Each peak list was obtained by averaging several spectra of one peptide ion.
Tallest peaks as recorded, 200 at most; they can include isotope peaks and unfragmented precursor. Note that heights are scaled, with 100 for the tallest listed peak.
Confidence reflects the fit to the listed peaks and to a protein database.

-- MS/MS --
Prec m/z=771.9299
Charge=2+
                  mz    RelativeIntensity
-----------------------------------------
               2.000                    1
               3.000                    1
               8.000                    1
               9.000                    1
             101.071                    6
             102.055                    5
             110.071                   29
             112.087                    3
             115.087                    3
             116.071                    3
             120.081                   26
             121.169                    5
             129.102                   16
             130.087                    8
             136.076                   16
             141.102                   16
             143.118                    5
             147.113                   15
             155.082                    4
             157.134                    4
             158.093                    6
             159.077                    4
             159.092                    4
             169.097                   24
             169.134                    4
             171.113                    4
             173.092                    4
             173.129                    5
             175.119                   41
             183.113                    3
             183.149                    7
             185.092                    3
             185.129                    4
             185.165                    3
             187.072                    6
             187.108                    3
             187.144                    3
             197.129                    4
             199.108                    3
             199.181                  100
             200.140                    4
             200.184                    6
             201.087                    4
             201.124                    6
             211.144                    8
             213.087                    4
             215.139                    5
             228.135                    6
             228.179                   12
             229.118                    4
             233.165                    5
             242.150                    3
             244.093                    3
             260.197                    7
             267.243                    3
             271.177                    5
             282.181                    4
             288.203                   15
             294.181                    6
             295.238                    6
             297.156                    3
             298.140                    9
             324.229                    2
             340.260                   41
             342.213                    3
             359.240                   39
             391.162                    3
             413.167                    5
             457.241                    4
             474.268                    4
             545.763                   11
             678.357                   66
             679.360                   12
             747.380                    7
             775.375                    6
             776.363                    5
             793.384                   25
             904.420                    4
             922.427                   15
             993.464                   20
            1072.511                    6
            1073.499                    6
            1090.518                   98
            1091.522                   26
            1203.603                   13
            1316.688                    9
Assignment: LIILPAEN(deam)GFDALR (confident)
Modifications: deamidation on N8
Theoretical neutral mass: 1541.8453 Da
Backbone bonds with an ion: 11 of 13
Taxon: Escherichia coli
Residues the ladder does not order: G9-F10
Assigned peaks: imm(E) = 102.055, imm(R-NH3) = 112.087, imm(F) = 120.081, internal-PA-CO = 141.102, internal-AL-CO = 157.134, y1-NH3 = 158.093, internal-DA-CO = 159.077, internal-PA = 169.097, internal-AE-CO = 173.092, y1 = 175.119, internal-LP-CO = 183.149, internal-AL = 185.129, internal-DA = 187.072, a2 = 199.181, a2+i = 200.184, internal-AE = 201.087, internal-LP = 211.144, y2-NH3 = 271.177, internal-LPA = 282.181, y2 = 288.203, internal-PAE = 298.140, internal-ILP = 324.229, b3 = 340.260, y3-NH3 = 342.213, y3 = 359.240, internal-GFDA = 391.162, internal-PAEN(deam) = 413.167, y4-NH3 = 457.241, y4 = 474.268, y10²⁺ = 545.763, y6 = 678.357, y6+i = 679.360, y7-H2O = 775.375, y7-NH3 = 776.363, y7 = 793.384, y8-H2O = 904.420, y8 = 922.427, y9 = 993.464, y10-H2O = 1072.511, y10-NH3 = 1073.499, y10 = 1090.518, y10+i = 1091.522, y11 = 1203.603, y12 = 1316.688

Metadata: Sample: Escherichia coli. The fragmentation method was HCD.